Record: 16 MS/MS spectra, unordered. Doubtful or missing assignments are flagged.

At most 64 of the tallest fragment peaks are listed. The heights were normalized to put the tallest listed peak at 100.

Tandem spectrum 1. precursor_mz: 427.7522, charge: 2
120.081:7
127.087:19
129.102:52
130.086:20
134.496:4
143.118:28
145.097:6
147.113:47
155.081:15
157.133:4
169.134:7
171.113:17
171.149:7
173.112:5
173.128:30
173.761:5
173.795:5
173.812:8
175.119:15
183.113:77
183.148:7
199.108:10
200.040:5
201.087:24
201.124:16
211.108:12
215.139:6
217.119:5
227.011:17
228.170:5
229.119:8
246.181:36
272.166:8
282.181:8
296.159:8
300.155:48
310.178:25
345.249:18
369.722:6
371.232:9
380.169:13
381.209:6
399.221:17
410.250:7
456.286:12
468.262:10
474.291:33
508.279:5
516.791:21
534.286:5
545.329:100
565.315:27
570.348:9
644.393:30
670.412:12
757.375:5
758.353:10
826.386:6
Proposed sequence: [-18.0106]-EVVAEVVK [moderate]
Peak annotations: 147.113 = y1; 246.181 = y2; 345.249 = y3; 474.291 = y4; 545.329 = y5; 644.393 = y6; 211.108 = b2; 310.178 = b3; 381.209 = b4; 129.102 = y1-H2O; 130.086 = y1-NH3; 228.170 = y2-H2O; 456.286 = y4-H2O; 183.113 = a2; 282.181 = a3; 143.118 = internal VA-CO; 171.113 = internal VA; 201.087 = internal AE; 201.124 = internal EV-CO; 229.119 = internal EV; 300.155 = internal VAE; 399.221 = internal VVAE

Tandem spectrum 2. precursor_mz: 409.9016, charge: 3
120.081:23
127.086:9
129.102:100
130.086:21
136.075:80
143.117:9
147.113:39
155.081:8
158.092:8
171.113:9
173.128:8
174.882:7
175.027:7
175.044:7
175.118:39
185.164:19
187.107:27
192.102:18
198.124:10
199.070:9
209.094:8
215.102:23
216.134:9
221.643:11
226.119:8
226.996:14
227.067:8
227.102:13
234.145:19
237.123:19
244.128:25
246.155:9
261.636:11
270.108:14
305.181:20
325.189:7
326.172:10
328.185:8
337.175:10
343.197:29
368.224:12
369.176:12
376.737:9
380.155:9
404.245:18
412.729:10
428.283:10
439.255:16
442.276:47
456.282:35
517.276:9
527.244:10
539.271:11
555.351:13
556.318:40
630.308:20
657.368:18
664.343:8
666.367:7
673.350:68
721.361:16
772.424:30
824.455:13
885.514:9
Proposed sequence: KDVLVAT[-18.0106]DVASK [moderate] / KDVLVATD[-18.0106]VASK [very low]
The doubt is over which residue is modified.
Peak annotations for the first candidate: 147.113 = y1; 234.145 = y2; 305.181 = y3; 404.245 = y4; 673.350 = y7; 337.175 = y7++; 772.424 = y8; 885.514 = y9; 244.128 = b2; 343.197 = b3; 456.282 = b4; 555.351 = b5; 824.455 = b8; 412.729 = b8++; 129.102 = y1-H2O; 130.086 = y1-NH3; 226.119 = b2-H2O; 227.102 = b2-NH3; 325.189 = b3-H2O; 326.172 = b3-NH3; 439.255 = b4-NH3; 216.134 = a2; 428.283 = a4; 270.108 = internal AT[-18.0106]D; 328.185 = internal DVL; 369.176 = internal VAT[-18.0106]D

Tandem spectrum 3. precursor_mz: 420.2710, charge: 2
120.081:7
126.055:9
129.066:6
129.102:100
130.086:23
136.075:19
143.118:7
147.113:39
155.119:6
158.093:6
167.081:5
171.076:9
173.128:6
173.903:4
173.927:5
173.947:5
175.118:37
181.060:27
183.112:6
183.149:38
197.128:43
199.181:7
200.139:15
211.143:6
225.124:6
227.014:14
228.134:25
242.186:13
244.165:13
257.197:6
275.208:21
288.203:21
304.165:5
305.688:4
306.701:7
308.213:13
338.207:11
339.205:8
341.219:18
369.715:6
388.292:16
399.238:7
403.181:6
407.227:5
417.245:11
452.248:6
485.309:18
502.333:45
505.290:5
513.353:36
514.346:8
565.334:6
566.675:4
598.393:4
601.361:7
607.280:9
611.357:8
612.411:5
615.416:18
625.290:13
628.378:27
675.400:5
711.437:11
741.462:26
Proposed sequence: [-18.0106]-ELLNLKK [very low] / [-18.0106]-EIINLKK [very low]
Mass alone cannot separate the I and L versions.
Peak annotations for the first candidate: 147.113 = y1; 275.208 = y2; 388.292 = y3; 502.333 = y4; 615.416 = y5; 308.213 = y5++; 225.124 = b2; 338.207 = b3; 452.248 = b4; 565.334 = b5; 129.102 = y1-H2O; 130.086 = y1-NH3; 257.197 = y2-H2O; 485.309 = y4-NH3; 598.393 = y5-NH3; 197.128 = a2; 341.219 = internal LLN

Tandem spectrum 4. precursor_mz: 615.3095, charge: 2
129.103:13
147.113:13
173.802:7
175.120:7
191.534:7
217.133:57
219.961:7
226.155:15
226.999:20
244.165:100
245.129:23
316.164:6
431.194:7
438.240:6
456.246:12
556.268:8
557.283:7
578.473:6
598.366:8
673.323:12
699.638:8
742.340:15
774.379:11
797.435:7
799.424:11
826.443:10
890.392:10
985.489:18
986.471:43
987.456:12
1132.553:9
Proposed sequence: PFADGGKTPDPK [very high]
Precursor mass error: -3.5 ppm
Order not shown by the fragments: G5-K7, P9-D10
Peak annotations: 147.113 = y1; 244.165 = y2; 456.246 = y4; 557.283 = y5; 799.424 = y8; 985.489 = y10; 1132.553 = y11; 245.129 = b2; 316.164 = b3; 431.194 = b4; 673.323 = b7; 774.379 = b8; 986.471 = b10; 129.103 = y1-H2O; 226.155 = y2-H2O; 438.240 = y4-H2O; 217.133 = a2

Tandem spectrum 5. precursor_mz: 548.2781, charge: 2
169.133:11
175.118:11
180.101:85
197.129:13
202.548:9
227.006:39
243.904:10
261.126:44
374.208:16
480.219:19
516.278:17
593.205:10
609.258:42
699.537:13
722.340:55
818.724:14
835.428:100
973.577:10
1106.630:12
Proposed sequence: LM[+15.9949]LLESW[+31.9898]R [high]
Precursor mass error: -1.3 ppm
Order not shown by the fragments: L1-M2, S6-W7
Peak annotations: 175.118 = y1; 480.219 = y3; 609.258 = y4; 722.340 = y5; 835.428 = y6; 261.126 = b2; 374.208 = b3; 197.129 = b2-CH4SO; 516.278 = p-CH4SO++

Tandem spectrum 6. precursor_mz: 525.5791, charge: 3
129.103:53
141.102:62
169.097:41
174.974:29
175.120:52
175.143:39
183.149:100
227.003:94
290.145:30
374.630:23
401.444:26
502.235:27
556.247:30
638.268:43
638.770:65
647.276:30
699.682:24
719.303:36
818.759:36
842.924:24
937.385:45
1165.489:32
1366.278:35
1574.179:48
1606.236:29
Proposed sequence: APIQDIW[+31.9898]YHEDR [high]
Precursor mass error: -0.4 ppm
Order not shown by the fragments: A1-P2, D5-I6, H9-E10
Peak annotations: 175.120 = y1; 290.145 = y2; 556.247 = y4; 719.303 = y5; 937.385 = y6; 1165.489 = y8; 647.276 = y9++; 169.097 = b2; 638.268 = y9-H2O++; 638.770 = y9-NH3++; 141.102 = a2

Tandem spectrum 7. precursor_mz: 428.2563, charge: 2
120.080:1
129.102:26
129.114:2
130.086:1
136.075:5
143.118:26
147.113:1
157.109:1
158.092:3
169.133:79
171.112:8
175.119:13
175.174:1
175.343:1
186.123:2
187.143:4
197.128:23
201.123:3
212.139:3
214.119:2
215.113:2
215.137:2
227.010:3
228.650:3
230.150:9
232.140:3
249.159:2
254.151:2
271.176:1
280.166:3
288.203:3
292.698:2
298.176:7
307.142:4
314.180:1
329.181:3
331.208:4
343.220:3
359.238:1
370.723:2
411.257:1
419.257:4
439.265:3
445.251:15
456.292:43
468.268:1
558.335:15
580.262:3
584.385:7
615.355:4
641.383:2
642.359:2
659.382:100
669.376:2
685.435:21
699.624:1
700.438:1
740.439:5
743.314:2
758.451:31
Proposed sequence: PVTINVGR [very high]
Precursor mass error: +0.8 ppm
Order not shown by the fragments: none
Peak annotations: 175.119 = y1; 232.140 = y2; 331.208 = y3; 445.251 = y4; 558.335 = y5; 659.382 = y6; 758.451 = y7; 197.128 = b2; 298.176 = b3; 411.257 = b4; 157.109 = y1-H2O; 158.092 = y1-NH3; 215.113 = y2-NH3; 314.180 = y3-NH3; 642.359 = y6-NH3; 740.439 = y7-H2O; 370.723 = y7-H2O++; 280.166 = b3-H2O; 169.133 = a2; 186.123 = internal NV-CO; 187.143 = internal TI-CO; 201.123 = internal VT; 214.119 = internal NV; 215.137 = internal TI; 329.181 = internal TIN; 129.114 = Imm-R

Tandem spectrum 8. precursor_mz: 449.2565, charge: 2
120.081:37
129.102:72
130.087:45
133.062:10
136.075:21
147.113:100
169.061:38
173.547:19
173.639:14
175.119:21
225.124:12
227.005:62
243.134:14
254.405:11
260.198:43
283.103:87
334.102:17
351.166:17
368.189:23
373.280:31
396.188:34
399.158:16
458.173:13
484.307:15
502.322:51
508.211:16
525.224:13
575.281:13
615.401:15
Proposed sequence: [-18.0106]-EGNLELLK [moderate]
Peak annotations: 147.113 = y1; 260.198 = y2; 373.280 = y3; 502.322 = y4; 615.401 = y5; 169.061 = b2; 283.103 = b3; 396.188 = b4; 525.224 = b5; 129.102 = y1-H2O; 130.087 = y1-NH3; 484.307 = y4-H2O; 508.211 = b5-NH3; 368.189 = a4; 225.124 = internal LE-H2O; 243.134 = internal LE

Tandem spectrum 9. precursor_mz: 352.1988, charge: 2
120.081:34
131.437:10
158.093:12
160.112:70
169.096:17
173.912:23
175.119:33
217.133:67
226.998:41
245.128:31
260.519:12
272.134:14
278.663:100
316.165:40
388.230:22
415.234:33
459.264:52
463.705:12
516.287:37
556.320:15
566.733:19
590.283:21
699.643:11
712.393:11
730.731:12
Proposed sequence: MLAGGVR [low]
Peak annotations: 175.119 = y1; 388.230 = y4; 459.264 = y5; 245.128 = b2; 316.165 = b3; 158.093 = y1-NH3; 217.133 = a2

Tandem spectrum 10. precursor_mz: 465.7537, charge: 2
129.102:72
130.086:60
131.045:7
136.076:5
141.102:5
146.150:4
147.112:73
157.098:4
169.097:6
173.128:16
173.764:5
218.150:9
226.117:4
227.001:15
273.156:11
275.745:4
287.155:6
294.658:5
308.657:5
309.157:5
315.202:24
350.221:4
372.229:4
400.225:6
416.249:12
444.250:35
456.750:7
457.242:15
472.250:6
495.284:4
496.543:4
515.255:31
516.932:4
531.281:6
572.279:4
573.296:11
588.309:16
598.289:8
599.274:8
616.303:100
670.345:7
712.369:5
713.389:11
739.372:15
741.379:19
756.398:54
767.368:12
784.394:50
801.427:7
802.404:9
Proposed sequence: [+43.0058]-SIRDTPAK [high]
Precursor mass error: -0.2 ppm
Order not shown by the fragments: I2-R3
Peak annotations: 147.112 = y1; 218.150 = y2; 315.202 = y3; 416.249 = y4; 531.281 = y5; 131.045 = b1; 400.225 = b3; 515.255 = b4; 616.303 = b5; 308.657 = b5++; 784.394 = b7; 129.102 = y1-H2O; 130.086 = y1-NH3; 670.345 = y6-NH3; 226.117 = b2-H2O; 598.289 = b5-H2O; 599.274 = b5-NH3; 767.368 = b7-NH3; 372.229 = a3; 588.309 = a5; 756.398 = a7; 456.750 = p-H2O++; 457.242 = p-NH3++; 141.102 = internal PA-CO; 169.097 = internal PA

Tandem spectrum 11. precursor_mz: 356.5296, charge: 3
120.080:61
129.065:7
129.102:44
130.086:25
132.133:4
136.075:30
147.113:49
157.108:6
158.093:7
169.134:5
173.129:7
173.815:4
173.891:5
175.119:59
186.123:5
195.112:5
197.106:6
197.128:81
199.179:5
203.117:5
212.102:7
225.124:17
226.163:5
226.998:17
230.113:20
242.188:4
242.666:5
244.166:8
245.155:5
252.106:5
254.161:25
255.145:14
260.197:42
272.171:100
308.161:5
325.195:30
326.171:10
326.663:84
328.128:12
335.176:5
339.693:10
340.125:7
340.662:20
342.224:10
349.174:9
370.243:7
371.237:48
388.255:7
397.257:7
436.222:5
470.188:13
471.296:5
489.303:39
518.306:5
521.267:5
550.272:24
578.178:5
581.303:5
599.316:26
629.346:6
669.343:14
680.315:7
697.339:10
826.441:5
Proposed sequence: RPAN[-17.0265]QFVPR [low] / RPANQ[-17.0265]FVPR [very low]
The doubt is over which residue is modified.
Peak annotations for the first candidate: 175.119 = y1; 272.171 = y2; 371.237 = y3; 186.123 = y3++; 518.306 = y4; 254.161 = b2; 325.195 = b3; 550.272 = b5; 697.339 = b6; 349.174 = b6++; 157.108 = y1-H2O; 158.093 = y1-NH3; 255.145 = y2-NH3; 680.315 = b6-NH3; 340.662 = b6-NH3++; 226.163 = a2; 669.343 = a6; 120.080 = Imm-F

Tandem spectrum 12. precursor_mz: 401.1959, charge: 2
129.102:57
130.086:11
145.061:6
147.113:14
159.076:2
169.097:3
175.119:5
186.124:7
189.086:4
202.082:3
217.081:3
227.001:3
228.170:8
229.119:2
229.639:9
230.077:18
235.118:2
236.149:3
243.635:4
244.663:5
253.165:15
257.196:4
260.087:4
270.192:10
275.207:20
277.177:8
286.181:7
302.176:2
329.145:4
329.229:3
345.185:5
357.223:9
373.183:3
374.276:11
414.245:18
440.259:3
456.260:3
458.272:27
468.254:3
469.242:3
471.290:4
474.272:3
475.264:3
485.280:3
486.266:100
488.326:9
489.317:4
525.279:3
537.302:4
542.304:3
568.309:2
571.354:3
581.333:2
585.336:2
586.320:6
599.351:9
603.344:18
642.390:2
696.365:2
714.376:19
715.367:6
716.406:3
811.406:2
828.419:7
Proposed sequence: SGDQPAAR [low]
Peak annotations: 175.119 = y1; 414.245 = y4; 542.304 = y5; 145.061 = b2; 260.087 = b3; 525.279 = y5-NH3

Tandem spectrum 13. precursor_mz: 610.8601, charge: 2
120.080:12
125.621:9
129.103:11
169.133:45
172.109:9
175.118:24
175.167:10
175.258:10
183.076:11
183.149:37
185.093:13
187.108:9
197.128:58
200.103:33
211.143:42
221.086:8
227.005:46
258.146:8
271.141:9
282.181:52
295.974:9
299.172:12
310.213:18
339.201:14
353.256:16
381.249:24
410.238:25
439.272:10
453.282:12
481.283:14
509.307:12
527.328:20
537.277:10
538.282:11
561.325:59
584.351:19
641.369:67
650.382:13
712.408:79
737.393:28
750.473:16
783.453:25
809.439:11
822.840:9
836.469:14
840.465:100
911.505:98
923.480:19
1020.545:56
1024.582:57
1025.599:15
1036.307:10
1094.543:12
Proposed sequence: VPLAGAAGGPGIGR[+28.0313] [low]
Peak annotations: 527.328 = y5; 584.351 = y6; 641.369 = y7; 712.408 = y8; 783.453 = y9; 840.465 = y10; 911.505 = y11; 1024.582 = y12; 561.325 = y13++; 197.128 = b2; 310.213 = b3; 381.249 = b4; 509.307 = b6; 169.133 = a2; 353.256 = a4; 183.149 = internal PL-CO; 200.103 = internal AGA; 211.143 = internal PL; 271.141 = internal AGAA; 282.181 = internal PLA; 339.201 = internal PLAG; 410.238 = internal PLAGA

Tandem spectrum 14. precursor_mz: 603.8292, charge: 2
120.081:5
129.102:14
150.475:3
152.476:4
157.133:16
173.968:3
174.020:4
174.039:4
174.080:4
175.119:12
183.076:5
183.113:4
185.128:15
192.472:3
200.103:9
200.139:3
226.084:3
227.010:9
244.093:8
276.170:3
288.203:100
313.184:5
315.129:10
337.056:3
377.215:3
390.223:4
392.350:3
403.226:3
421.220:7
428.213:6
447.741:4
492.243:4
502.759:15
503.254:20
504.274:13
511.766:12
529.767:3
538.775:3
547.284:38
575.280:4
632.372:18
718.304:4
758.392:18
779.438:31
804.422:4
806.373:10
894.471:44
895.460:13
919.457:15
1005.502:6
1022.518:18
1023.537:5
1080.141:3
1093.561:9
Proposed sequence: IAQDFKTDLR [very high]
Precursor mass error: +2.8 ppm
Order not shown by the fragments: none
Peak annotations: 175.119 = y1; 288.203 = y2; 403.226 = y3; 504.274 = y4; 632.372 = y5; 779.438 = y6; 390.223 = y6++; 894.471 = y7; 447.741 = y7++; 1022.518 = y8; 511.766 = y8++; 1093.561 = y9; 547.284 = y9++; 185.128 = b2; 313.184 = b3; 428.213 = b4; 575.280 = b5; 804.422 = b7; 919.457 = b8; 1005.502 = y8-NH3; 502.759 = y8-H2O++; 503.254 = y8-NH3++; 538.775 = y9-NH3++; 157.133 = a2; 200.103 = internal AQ; 244.093 = internal QD; 276.170 = internal FK; 315.129 = internal AQD; 377.215 = internal FKT; 492.243 = internal DFKT; 120.081 = Imm-F

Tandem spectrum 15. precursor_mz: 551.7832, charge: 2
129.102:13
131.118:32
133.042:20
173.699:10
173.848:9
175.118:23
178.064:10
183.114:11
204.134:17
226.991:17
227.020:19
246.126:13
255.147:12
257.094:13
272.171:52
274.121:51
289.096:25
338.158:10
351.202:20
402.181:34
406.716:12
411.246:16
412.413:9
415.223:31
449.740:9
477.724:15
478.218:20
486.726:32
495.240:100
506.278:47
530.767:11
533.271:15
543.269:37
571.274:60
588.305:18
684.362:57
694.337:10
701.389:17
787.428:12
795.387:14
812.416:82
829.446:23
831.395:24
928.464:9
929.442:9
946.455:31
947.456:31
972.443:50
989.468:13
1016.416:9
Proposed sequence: IC[+57.0215]QIC[+57.0215]RPR [very high]
Precursor mass error: -1.5 ppm
Order not shown by the fragments: C5-R6
Peak annotations: 175.118 = y1; 272.171 = y2; 588.305 = y4; 701.389 = y5; 351.202 = y5++; 829.446 = y6; 415.223 = y6++; 989.468 = y7; 495.240 = y7++; 274.121 = b2; 402.181 = b3; 831.395 = b6; 928.464 = b7; 255.147 = y2-NH3; 411.246 = y3-NH3; 571.274 = y4-NH3; 684.362 = y5-NH3; 812.416 = y6-NH3; 406.716 = y6-NH3++; 972.443 = y7-NH3; 486.726 = y7-NH3++; 246.126 = a2; 543.269 = p-NH3++; 289.096 = internal C[+57.0215]Q; 133.042 = Imm-C(cam)

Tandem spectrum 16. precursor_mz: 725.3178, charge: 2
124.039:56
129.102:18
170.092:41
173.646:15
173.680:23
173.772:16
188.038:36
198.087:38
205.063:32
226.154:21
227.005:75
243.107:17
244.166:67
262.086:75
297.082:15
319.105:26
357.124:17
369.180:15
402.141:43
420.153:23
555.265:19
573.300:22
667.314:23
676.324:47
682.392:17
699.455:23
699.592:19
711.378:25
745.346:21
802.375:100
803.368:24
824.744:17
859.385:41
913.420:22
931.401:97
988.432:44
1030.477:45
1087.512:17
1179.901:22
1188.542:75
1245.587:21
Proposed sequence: [+57.0215]-GM[+15.9949]GTVEGGDQSNPK [moderate]
Peak annotations: 244.166 = y2; 573.300 = y5; 745.346 = y7; 802.375 = y8; 931.401 = y9; 1030.477 = y10; 1188.542 = y12; 262.086 = b2; 319.105 = b3; 420.153 = b4; 129.102 = y1-H2O; 226.154 = y2-H2O; 198.087 = b2-CH4SO; 402.141 = b4-H2O; 205.063 = internal M[+15.9949]G

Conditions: Species of origin: Homo sapiens. Recorded for this sample: treatment: bait: KAT6A-P300 fusion. Cleavage enzyme: trypsin. For these measurements the instrument was Orbitrap Exploris 480 and fragmentation was done by HCD.